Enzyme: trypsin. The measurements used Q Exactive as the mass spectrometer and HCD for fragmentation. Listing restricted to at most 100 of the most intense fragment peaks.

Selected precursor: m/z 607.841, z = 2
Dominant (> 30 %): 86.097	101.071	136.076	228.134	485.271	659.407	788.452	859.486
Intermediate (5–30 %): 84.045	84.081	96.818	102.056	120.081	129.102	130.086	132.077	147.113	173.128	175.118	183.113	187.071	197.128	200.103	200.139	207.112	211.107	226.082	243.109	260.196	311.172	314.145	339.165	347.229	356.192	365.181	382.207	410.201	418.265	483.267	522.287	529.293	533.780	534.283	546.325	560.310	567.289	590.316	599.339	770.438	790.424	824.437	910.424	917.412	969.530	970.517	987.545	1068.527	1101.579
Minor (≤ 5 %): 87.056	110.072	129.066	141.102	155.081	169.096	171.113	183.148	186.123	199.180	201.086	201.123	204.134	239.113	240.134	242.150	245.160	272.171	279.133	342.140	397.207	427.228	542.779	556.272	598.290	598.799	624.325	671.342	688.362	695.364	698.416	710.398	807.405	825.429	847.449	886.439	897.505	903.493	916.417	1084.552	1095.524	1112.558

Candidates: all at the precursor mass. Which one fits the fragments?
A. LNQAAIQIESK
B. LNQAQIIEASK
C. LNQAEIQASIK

C fits best. How many b and y ions match? 8 for A, 8 for B and 14 for C.

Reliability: very strong, 99%
Ion assignments: 147.11: y1 | 260.20: y2 | 347.23: y3 | 418.27: y4 | 546.33: y5 | 659.41: y6 | 788.45: y7 | 859.49: y8 | 987.55: y9 | 1101.58: y10 | 228.13: b2 | 356.19: b3 | 427.23: b4 | 556.27: b5 | 129.10: y1-18 | 130.09: y1-17 | 529.29: y5-17 | 770.44: y7-18 | 969.53: y9-18 | 970.52: y9-17 | 485.27: y9-18^2 | 1084.55: y10-17 | 542.78: y10-17^2 | 211.11: b2-17 | 339.17: b3-17 | 410.20: b4-17 | 200.14: a2 | 173.13: int. SI-28 | 183.11: int. SI-18 | 200.10: int. QA | 201.09: int. AE | 201.12: int. SI | 242.15: int. IQ | 243.11: int. NQ | 314.15: int. NQA | 84.05: immonium E-18 | 84.08: immonium K-17 | 86.10: immonium L/I | 87.06: immonium N | 101.07: immonium Q | 102.06: immonium E